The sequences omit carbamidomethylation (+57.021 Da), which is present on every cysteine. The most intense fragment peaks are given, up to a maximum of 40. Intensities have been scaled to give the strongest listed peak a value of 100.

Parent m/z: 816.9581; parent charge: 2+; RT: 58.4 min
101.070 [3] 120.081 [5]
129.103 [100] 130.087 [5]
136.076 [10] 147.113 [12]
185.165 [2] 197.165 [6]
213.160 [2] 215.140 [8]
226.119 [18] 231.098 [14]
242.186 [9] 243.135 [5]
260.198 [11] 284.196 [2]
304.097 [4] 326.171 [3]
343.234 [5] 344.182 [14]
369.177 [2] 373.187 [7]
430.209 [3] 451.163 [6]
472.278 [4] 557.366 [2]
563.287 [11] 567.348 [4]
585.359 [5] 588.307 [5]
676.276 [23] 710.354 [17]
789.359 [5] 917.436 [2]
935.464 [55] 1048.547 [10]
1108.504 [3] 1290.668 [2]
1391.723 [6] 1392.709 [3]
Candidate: IKTELLPQFGMDLK
Estimated probability: 99%
Elemental formula: C75H125N17O21S | Mass error: +3.7 ppm | Share of listed intensity explained: 79% | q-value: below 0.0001 | Order taken from the database: I1-K2, P7-Q8, G10-D12
Fragment matches: imm Q = 101.070, imm F = 120.081, y1-H2O = 129.103, y1-NH3 = 130.087, y1 = 147.113, b2 = 242.186, y2 = 260.198, int(GMD) = 304.097, int(TEL-H2O) = 326.171, b3 = 343.234, int(TEL) = 344.182, int(PQF) = 373.187, int(PQFG) = 430.209, int(FGMD) = 451.163, b4 = 472.278, a5 = 557.366, y5 = 563.287, b5-H2O = 567.348, b5 = 585.359, int(PQFGMD) = 676.276, y6 = 710.354, y8 = 935.464, y9 = 1048.547, y11 = 1290.668, y12 = 1391.723

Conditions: The proteins had been digested by trypsin. Source instrument: Q Exactive.